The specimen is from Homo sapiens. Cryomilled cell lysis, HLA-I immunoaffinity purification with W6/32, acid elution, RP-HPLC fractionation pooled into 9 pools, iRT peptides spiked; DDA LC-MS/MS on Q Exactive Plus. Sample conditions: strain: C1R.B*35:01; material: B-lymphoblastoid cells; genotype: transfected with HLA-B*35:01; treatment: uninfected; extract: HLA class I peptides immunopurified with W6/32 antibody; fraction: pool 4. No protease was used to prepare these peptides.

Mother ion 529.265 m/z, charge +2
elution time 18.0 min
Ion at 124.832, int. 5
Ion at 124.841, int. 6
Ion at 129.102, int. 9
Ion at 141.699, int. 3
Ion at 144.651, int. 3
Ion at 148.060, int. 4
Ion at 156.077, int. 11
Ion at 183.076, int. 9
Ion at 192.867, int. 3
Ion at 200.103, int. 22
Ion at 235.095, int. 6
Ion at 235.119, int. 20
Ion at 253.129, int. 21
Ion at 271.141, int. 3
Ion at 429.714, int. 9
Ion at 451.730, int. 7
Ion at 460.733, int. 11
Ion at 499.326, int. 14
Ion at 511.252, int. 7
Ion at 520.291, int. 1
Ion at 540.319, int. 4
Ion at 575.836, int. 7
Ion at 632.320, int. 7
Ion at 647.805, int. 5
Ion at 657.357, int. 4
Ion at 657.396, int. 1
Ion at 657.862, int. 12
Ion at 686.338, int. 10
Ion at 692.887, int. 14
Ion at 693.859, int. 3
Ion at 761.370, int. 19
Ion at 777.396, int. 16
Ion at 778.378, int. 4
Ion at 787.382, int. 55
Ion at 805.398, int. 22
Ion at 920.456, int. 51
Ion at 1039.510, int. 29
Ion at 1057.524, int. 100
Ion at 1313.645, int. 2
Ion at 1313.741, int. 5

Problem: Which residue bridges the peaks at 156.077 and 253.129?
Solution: Subtraction gives 97.052, which matches the residue mass of proline (P) (97.053).

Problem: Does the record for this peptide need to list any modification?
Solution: No modifications to list.

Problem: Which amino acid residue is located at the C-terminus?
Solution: Histidine, symbol H.

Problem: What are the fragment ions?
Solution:
- 156.08: y(1)
- 253.13: y(2)
- 920.46: y(8)
- 460.73: y(8)^2+
- 235.12: b(2)
- 805.40: b(7)
- 451.73: b(8)^2+
- 686.34: b(6)-H2O
- 787.38: b(7)-H2O
- 777.40: a(7)
- 1057.52: parent

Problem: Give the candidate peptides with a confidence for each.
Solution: HPREPSTPH - confident